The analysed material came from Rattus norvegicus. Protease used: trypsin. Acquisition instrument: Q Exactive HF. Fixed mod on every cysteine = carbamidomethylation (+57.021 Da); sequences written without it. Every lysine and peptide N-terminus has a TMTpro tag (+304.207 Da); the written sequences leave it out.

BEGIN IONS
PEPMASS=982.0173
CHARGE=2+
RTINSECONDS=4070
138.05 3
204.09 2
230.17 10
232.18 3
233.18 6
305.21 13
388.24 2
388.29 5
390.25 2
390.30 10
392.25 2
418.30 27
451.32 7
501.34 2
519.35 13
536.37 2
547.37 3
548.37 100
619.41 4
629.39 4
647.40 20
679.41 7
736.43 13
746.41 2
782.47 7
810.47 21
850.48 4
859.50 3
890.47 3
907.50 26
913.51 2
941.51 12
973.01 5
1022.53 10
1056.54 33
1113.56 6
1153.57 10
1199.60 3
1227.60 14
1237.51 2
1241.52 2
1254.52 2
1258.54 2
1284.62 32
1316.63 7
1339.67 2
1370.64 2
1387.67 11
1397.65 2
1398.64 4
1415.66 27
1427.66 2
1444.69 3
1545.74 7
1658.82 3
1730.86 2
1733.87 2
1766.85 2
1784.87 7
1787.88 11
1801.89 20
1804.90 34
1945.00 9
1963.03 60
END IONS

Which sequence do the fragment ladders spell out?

The precursor has m/z 982.0173 and charge 2+, which gives a neutral mass of 1962.020 Da.

y ladder, read from the C-terminal end, beginning with water plus a proton (19.018):
y1 451.32: +432.30 = K(+304.21)
y2 548.37: +97.05 = P
y3 679.41: +131.04 = M
y4 736.43: +57.02 = G
y5 850.48: +114.05 = N
y6 907.50: +57.02 = G
y7 1022.53: +115.03 = D
y8 1153.57: +131.04 = M
y9 1316.63: +163.06 = Y
y10 1444.69: +128.06 = Q
y11 1545.74: +101.05 = T
What remains between the final y ion and the whole peptide (MH+)? 417.29 = L/I with the terminal +304.21

b ions: N-terminus first, starting mass one proton (1.007):
b1 418.30: +417.29 = L/I with the terminal +304.21
b2 519.35: +101.05 = T
b3 647.40: +128.05 = Q
b4 810.47: +163.07 = Y
b5 941.51: +131.04 = M
b6 1056.54: +115.03 = D
b7 1113.56: +57.02 = G
b8 1227.60: +114.04 = N
b9 1284.62: +57.02 = G
b10 1415.66: +131.04 = M
Delta mass, final b ion to full peptide (MH+ minus water): 529.36 = a mass that would fit K(+304.21) + P

Assigned peptide LTQYMDGNGMPK, theoretical mass 1962.020 Da. The ladders do not distinguish L from I.

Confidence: near certain
Assignments: y1 at 451.32, y2 at 548.37, y3 at 679.41, y4 at 736.43, y5 at 850.48, y6 at 907.50, y7 at 1022.53, y8 at 1153.57, y9 at 1316.63, y10 at 1444.69, y11 at 1545.74, b1 at 418.30, b2 at 519.35, b3 at 647.40, b4 at 810.47, b5 at 941.51, b6 at 1056.54, b7 at 1113.56, b8 at 1227.60, b9 at 1284.62, b10 at 1415.66, y6-NH3 at 890.47, y10-NH3 at 1427.66, b2-H2O at 501.34, b3-H2O at 629.39, b10-H2O at 1397.65, b10-NH3 at 1398.64, a1 at 390.30, a3 at 619.41, a4 at 782.47, a5 at 913.51, a8 at 1199.60, a10 at 1387.67, precursor-H2O²⁺ at 973.01, precursor at 1963.03, tag ion at 305.21